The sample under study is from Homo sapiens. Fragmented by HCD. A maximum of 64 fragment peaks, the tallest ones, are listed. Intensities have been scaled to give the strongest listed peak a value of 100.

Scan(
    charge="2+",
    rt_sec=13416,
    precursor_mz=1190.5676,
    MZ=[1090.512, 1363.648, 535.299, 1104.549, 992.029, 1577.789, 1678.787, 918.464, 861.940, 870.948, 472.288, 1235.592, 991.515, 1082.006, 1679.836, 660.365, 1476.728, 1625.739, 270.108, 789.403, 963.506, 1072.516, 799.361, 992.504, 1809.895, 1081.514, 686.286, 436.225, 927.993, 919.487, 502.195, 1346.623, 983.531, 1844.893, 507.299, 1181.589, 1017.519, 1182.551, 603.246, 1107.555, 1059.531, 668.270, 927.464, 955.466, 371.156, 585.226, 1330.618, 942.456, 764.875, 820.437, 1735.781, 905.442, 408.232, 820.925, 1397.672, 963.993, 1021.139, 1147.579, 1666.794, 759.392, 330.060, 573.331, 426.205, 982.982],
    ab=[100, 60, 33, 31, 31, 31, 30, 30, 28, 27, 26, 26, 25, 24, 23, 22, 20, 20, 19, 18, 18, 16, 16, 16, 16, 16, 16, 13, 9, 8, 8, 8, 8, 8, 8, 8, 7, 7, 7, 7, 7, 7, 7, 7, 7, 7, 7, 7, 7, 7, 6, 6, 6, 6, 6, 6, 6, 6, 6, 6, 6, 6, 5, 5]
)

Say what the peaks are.
ion	m/z
y4+	472.29
y5+	573.33
y6+	660.37
y7+	789.40
y8+	918.46
y9+	1017.52
y10+	1104.55
y11+	1235.59
y13+	1476.73
y14+	1577.79
y16+	1809.90
y16++	905.44
y20++	1090.51
b13+	1363.65
y20-H2O++	1081.51
y20-NH3++	1082.01
b13-NH3+	1346.62
parent-H2O++	1181.59
internal PGD	270.11
internal PGDT	371.16
internal PGDTM	502.20
internal PGDTMT	603.25

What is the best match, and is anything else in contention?
SIPGDTMTTIQMSVEESTPISR
Confidence: 99%

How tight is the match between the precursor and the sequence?
The theoretical value, m/z 1190.5722, yields a relative error of -3.8 ppm.